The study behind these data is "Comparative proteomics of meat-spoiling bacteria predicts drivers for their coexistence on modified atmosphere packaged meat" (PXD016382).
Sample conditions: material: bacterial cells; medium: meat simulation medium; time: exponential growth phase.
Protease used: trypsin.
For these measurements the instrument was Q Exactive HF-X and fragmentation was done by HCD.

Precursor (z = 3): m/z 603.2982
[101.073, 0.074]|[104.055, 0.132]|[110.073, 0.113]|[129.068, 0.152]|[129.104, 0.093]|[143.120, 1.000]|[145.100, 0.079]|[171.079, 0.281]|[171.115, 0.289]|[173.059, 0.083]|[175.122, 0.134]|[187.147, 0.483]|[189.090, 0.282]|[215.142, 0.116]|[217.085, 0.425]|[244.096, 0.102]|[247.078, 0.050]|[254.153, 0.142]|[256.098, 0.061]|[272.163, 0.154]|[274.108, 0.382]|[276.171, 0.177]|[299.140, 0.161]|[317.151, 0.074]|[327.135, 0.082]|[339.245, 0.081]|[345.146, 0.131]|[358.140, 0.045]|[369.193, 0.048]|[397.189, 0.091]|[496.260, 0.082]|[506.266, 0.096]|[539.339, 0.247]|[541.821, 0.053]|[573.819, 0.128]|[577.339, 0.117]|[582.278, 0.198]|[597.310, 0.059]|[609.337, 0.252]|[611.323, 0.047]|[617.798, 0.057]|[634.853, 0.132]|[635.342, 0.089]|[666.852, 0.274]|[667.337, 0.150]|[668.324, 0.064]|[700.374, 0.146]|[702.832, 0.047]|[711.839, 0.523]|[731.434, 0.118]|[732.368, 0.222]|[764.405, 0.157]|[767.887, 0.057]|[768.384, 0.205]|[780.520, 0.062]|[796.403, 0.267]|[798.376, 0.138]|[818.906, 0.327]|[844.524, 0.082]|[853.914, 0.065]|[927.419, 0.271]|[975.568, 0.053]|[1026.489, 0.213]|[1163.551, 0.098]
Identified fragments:
104.055  imm(M)
175.122  y1
189.090  a2
217.085  b2
244.096  DGA internal
256.098  b3-H2O
274.108  b3
317.151  a4
327.135  b4-H2O
339.245  LKP internal
345.146  b4
358.140  DAGN internal
539.339  y5-CH4SO
541.821  y10-CH4SO²⁺
573.819  y10²⁺
577.339  y11-CH4SO²⁺
609.337  y11²⁺
634.853  y12-CH4SO²⁺
666.852  y12²⁺
700.374  y13-CH4SO²⁺
731.434  y6
732.368  y13²⁺
764.405  y15-CH4SO²⁺
767.887  y14²⁺
780.520  y7-CH4SO
796.403  y15²⁺
844.524  y7
853.914  y16²⁺
975.568  y8
Leading candidate: TDGAMDAGNMLKPM[Oxidation]LAR
Reliability: 0.99
Theoretical neutral mass: 1806.8427 Da | Matched intensity: 41% | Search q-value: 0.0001 | From protein: Chaperone protein ClpB (clpB, A0A2X0QM83) | Protein positions: 288-304 | Species: Brochothrix thermosphacta | Neutral mass: 1806.873 Da | Residues whose order the peaks leave open: G8-N9, K12-A16
Further peaks fit a co-eluting peptide: GITISTAHVEYETETR [z=3] - b2 171.115, b3 272.163, y2 276.171, y4 506.266, y6 798.376, y7 927.419, y8 1026.489, y9 1163.551